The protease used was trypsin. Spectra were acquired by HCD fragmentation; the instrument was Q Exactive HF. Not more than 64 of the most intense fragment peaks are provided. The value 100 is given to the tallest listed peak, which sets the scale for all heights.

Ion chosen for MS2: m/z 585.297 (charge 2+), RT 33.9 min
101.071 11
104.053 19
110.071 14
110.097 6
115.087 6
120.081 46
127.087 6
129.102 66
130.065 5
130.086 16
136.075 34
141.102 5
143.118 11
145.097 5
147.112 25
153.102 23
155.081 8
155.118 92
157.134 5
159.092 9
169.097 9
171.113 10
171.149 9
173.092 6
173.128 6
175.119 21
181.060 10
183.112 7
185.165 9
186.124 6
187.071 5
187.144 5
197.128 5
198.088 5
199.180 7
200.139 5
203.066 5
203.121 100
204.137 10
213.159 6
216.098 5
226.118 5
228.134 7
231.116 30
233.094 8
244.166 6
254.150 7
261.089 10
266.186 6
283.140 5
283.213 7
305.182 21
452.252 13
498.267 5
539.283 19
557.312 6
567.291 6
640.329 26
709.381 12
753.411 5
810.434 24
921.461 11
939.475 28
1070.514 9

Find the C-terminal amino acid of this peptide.
K, lysine.

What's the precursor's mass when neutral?
1168.579 Da, which is the difference m/z − 1.00728 multiplied by 2.

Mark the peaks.
147.11 y1, 204.14 y2, 305.18 y3, 452.25 y4, 539.28 y5, 640.33 y6, 753.41 y7, 810.43 y8, 939.48 y9, 1070.51 y10, 231.12 b2, 129.10 y1-H2O, 130.09 y1-NH3, 186.12 y2-H2O, 921.46 y9-H2O, 203.12 a2, 143.12 internal GI-CO, 171.11 internal GI, 187.07 internal EG, 233.09 internal ME-CO, 261.09 internal ME, 104.05 imm(M), 120.08 imm(F)

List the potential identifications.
{"VMEGITSFTGK": "firm, 99%"}

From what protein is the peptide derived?
Uncharacterized protein (PCOR1329_LOCUS76296, A0ABN9XFL0, Prorocentrum cordatum), residues 175 to 185.

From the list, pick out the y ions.
y1, y2, y3, y4, y5, y6, y7, y8, y9 and y10.